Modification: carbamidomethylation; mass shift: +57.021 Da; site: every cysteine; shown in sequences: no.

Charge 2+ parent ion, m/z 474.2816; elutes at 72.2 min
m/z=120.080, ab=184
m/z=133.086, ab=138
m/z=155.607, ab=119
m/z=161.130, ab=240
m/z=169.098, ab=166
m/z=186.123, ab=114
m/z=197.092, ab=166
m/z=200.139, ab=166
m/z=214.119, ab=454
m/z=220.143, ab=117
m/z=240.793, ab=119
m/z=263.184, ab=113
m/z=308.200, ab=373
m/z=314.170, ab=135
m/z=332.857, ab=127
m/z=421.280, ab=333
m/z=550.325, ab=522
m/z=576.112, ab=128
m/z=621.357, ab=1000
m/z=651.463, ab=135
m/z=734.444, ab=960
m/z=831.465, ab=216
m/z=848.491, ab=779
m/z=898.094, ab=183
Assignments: no assignments
Shortlist: unassigned

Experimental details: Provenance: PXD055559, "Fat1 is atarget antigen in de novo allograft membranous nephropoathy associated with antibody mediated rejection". Biological source: Homo sapiens. The sample: material: kidney allograft glomeruli (laser-microdissected, FFPE). Protease for the digest: trypsin. Data acquired on Q Exactive.